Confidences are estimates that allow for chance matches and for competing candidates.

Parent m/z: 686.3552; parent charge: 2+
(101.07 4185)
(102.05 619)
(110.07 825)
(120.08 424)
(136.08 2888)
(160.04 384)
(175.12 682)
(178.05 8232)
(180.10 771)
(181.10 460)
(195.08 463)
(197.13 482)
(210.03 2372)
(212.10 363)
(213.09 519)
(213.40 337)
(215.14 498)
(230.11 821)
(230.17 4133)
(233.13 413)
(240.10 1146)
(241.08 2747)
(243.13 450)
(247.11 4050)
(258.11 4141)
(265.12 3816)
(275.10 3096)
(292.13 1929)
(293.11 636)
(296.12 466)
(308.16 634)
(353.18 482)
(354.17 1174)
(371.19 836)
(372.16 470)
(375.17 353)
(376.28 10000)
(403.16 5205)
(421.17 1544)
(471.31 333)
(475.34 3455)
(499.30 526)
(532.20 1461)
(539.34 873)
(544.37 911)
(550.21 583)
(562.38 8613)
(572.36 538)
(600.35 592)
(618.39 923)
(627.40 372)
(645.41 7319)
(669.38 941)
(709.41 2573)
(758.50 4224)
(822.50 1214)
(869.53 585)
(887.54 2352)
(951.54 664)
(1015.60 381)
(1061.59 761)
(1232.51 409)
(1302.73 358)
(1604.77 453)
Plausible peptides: {"EYQELM(ox)SVK(tmt)": "99%"}
PTMs: oxidation on M6 and a TMT 6/10/11-plex tag on K9
Chemical formula: C57[13C]4H99N12[15N]O20S
Matched intensity: 71%
Cleavages seen: 7 of 8
Observed mass: 1370.696 Da
Fragment ions: 376.28 is y1 +K(tmt), 475.34 is y2 +V, 562.38 is y3 +S, 709.41 is y4 +M(ox), 822.50 is y5 +L, 951.54 is y6 +E, 293.11 is b2 +EY, 421.17 is b3 +Q, 550.21 is b4 +E, 544.37 is y3-H2O, 645.41 is y4-CH4SO, 758.50 is y5-CH4SO, 887.54 is y6-CH4SO, 1015.60 is y7-CH4SO, 1061.59 is y7-H2O, 275.10 is b2-H2O, 403.16 is b3-H2O, 532.20 is b4-H2O, 102.05 is a1, 265.12 is a2, 215.14 is int. EL-CO, 230.11 is int. QE-CO, 240.10 is int. QE-H2O, 243.13 is int. EL, 258.11 is int. QE, 292.13 is int. YQ, 353.18 is int. QEL-H2O, 371.19 is int. QEL, 101.07 is Q immonium, 136.08 is Y immonium, 230.17 is cleaved tag

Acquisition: The sample was sourced from Homo sapiens. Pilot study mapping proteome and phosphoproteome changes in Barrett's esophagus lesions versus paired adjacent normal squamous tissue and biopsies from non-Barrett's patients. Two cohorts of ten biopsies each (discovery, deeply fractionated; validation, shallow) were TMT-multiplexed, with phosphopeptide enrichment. Sample conditions: material: esophageal biopsy; multiplexed: Barrett's esophagus, paired adjacent normal and non-Barrett's control biopsies. Proteolysis was carried out with trypsin. Tandem mass spectra were obtained on Q Exactive HF-X. Where isotope peaks gave a fragment's charge, it was converted to its singly charged m/z.